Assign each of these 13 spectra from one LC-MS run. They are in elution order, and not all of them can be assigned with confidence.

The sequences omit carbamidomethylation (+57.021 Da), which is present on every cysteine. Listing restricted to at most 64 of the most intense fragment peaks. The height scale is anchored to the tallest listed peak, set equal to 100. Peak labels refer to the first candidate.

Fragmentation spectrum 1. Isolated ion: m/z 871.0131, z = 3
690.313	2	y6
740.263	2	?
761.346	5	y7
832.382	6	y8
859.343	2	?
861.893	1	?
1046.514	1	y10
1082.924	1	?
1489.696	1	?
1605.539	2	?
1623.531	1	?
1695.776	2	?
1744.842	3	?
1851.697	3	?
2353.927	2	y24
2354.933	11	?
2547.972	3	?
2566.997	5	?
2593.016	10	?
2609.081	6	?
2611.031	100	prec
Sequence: DAAPGTGHAGSDTSEASTIAANQDGTR plus an iron(III) ion in place of three protons (+52.911 Da), site not determined (confidence 40%)

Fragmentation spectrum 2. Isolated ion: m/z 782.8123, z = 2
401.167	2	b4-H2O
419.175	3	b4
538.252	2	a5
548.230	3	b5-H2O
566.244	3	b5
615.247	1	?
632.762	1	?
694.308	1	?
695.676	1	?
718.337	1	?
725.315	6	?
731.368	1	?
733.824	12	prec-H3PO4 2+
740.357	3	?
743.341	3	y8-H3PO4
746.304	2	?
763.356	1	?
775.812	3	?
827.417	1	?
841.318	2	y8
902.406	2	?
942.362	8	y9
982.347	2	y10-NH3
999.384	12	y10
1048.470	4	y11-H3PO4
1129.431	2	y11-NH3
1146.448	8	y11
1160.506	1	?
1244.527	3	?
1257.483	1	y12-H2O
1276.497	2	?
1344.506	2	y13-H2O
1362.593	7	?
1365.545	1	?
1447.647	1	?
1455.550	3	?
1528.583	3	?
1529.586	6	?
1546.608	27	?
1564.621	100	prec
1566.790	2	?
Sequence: TTSEFGTNGS[+79.9663]EAAGR (confidence 75%)

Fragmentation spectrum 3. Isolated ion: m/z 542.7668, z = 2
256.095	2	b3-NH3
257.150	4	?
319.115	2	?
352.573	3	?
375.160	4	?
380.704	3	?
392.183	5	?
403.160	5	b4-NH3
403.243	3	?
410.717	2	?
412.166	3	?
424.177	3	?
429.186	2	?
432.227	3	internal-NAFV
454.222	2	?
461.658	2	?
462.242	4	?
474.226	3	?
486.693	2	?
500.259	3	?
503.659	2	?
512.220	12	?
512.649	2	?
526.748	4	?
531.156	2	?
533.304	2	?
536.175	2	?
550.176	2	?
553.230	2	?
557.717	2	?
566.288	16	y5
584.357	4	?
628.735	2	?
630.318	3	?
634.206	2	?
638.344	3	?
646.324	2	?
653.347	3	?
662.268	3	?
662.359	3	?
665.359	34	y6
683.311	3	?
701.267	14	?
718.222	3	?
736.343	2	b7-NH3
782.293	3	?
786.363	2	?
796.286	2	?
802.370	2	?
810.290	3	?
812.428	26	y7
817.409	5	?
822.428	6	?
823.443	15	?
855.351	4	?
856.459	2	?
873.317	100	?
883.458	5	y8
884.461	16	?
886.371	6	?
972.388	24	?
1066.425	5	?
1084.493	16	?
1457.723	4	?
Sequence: SNAFVYAQGK (confidence 75%)

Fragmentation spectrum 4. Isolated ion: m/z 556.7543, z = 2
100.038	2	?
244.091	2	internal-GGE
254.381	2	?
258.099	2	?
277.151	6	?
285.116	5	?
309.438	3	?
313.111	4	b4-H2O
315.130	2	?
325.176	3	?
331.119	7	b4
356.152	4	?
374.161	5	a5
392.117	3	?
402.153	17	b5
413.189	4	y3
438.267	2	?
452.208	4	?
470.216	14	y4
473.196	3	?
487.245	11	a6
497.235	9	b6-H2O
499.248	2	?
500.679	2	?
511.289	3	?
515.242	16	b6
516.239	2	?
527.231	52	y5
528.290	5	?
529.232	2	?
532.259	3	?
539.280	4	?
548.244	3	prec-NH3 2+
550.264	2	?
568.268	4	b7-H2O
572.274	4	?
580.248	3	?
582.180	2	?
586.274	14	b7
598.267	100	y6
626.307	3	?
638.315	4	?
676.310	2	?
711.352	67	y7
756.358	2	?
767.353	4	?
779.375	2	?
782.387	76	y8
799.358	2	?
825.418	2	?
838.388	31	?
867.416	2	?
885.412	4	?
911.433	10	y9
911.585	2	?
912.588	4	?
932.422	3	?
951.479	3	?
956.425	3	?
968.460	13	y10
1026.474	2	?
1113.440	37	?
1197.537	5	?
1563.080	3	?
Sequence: SGGEALAGGWAH (confidence 99%)
Mods: none
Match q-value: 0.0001
From protein: NADH dehydrogenase [ubiquinone] flavoprotein 1, mitochondrial (PDIGIT_LOCUS3753, A0A9W4XJF3)

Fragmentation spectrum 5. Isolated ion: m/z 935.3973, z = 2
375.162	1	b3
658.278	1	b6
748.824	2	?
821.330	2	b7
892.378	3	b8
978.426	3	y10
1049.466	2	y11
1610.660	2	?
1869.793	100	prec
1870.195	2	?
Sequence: PYNPADYAPGEGYAGDGR (confidence 60%)

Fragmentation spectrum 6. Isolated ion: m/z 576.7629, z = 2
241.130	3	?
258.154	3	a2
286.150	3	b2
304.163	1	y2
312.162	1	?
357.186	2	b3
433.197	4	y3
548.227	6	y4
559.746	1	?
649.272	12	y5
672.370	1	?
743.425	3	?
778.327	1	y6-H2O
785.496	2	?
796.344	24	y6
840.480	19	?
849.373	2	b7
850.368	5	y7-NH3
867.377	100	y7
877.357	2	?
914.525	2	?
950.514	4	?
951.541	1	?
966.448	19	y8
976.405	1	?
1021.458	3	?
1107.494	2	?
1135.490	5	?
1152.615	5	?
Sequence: WVAFTDEER (confidence 99%)
Mods: none
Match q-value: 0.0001
From protein: Endoplasmic reticulum chaperone BiP (PDIGIT_LOCUS5104, A0A9W4U9G3)

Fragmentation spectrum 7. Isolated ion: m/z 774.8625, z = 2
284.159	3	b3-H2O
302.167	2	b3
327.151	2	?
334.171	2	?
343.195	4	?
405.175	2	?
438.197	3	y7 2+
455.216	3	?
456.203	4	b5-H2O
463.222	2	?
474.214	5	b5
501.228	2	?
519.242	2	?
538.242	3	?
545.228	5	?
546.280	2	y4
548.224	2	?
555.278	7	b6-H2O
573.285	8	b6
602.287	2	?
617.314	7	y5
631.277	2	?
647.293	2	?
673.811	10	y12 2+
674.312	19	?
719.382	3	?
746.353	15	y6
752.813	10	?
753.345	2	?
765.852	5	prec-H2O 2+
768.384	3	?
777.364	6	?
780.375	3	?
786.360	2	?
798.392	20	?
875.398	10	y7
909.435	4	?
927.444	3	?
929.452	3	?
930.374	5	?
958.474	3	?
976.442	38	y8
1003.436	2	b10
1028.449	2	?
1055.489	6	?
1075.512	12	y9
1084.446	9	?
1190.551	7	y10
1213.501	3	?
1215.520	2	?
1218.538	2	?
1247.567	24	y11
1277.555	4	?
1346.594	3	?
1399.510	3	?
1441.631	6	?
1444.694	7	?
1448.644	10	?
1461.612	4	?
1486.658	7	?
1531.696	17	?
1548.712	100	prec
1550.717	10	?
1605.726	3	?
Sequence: TTVGDVTEEAWNAR (confidence 99%)
Mods: none
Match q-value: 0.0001
From protein: Glucosamine 6-phosphate N-acetyltransferase (PDIGIT_LOCUS1484, A0A9W4U2Y5)

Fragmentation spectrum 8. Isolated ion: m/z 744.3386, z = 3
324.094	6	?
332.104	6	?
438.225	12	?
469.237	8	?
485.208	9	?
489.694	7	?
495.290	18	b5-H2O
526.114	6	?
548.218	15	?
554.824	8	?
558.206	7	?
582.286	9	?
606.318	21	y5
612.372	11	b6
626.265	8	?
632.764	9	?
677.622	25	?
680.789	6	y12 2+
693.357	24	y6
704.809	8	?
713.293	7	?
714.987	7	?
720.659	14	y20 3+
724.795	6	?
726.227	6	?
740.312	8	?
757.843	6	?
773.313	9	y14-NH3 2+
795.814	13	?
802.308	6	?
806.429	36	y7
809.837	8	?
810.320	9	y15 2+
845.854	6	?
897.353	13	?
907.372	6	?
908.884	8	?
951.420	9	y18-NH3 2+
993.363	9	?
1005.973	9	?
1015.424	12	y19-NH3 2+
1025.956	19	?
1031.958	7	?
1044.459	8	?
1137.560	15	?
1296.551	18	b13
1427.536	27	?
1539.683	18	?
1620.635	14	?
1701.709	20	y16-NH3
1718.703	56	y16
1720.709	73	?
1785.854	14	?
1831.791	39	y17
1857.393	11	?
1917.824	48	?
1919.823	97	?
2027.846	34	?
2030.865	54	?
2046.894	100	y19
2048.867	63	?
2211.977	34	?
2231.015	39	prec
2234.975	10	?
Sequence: AIQSIVGDSAVDSELSPAYQK plus an iron(III) ion in place of three protons (+52.911 Da), site not determined (confidence 40%)

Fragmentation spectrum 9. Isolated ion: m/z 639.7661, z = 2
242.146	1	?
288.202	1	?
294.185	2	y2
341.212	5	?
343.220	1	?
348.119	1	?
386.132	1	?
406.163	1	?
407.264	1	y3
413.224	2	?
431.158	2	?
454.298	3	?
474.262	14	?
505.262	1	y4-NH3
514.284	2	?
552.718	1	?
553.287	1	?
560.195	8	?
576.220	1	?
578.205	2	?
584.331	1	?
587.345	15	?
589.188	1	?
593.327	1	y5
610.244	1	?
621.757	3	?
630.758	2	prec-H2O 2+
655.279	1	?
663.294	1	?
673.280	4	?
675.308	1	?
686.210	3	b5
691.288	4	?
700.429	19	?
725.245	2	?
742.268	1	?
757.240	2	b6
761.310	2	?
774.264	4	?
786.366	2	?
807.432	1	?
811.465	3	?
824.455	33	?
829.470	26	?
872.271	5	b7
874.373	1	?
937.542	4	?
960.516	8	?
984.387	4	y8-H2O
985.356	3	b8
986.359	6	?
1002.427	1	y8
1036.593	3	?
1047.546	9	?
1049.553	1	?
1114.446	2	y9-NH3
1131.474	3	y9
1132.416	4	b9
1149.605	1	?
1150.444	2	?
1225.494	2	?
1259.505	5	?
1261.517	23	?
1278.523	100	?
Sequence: FEELNADLFK with an iron(III) ion in place of three protons (+52.911 Da) (unlocalised) (confidence 40%)

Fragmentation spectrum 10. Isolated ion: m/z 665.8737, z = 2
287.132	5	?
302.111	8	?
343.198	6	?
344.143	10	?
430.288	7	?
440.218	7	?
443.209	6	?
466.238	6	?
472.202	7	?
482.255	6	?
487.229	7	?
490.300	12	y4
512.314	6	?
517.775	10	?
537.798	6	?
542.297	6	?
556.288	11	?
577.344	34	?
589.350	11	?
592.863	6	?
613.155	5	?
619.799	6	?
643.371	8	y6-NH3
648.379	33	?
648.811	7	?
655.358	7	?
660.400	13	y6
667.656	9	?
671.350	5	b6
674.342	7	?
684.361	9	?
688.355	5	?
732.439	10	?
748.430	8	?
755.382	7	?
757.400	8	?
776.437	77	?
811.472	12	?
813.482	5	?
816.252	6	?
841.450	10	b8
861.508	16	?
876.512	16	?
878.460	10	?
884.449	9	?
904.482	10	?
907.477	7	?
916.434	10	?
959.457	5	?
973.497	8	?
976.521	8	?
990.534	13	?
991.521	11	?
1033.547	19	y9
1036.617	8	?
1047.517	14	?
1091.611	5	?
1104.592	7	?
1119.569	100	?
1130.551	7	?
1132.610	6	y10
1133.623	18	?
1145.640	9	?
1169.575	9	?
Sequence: VVVQNMLGPVFK (confidence 60%)

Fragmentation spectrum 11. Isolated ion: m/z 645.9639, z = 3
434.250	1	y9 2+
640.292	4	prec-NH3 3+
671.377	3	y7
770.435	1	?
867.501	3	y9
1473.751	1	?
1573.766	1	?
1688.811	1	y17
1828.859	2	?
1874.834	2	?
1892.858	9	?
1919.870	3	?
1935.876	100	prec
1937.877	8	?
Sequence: CSDTGAPITIPVGPATLGR with an iron(III) ion in place of three protons (+52.911 Da); the site is not settled (confidence 30%)

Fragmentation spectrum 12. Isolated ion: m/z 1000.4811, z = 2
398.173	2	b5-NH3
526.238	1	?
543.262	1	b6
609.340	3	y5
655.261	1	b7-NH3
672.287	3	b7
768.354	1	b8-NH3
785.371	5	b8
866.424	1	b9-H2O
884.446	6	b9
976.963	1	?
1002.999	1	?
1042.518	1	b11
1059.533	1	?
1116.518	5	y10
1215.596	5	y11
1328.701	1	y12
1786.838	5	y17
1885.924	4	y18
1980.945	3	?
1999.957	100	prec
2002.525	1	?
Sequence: NVGGSQEIVGTDYASLFSR (confidence 90%)
Mods: none
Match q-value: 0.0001
From protein: Uncharacterized protein (PDIGIT_LOCUS14878, A0A9W4URH5)

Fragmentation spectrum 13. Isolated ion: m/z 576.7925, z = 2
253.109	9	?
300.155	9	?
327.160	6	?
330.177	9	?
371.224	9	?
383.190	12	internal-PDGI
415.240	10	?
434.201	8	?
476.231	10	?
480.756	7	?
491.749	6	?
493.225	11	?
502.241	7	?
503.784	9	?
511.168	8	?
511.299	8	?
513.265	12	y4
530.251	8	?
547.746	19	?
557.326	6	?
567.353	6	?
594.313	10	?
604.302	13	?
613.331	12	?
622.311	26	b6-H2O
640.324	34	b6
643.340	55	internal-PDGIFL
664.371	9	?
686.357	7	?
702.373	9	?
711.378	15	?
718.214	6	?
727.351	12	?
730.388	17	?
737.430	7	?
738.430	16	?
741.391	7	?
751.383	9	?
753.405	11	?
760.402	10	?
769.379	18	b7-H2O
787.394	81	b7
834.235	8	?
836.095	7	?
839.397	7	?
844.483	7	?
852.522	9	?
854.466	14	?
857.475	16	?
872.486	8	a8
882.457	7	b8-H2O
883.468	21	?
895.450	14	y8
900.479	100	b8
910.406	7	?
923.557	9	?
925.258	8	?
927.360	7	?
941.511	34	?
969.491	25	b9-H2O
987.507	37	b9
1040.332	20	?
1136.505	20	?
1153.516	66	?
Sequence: EKPDGIFLSF (confidence 99%)
Mods: none
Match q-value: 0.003
From protein: Carbamoyl phosphate synthase arginine-specific large chain, mitochondrial (PDIGIT_LOCUS4628, A0A9W4U9L6)

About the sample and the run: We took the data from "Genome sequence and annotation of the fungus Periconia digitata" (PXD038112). This one is from Periconia digitata. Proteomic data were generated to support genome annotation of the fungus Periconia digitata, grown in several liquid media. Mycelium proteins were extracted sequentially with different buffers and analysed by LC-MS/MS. Sample details: strain: Y3 (CNCM I-4278); material: mycelium. Protease used: trypsin. Spectrometer: timsTOF Pro.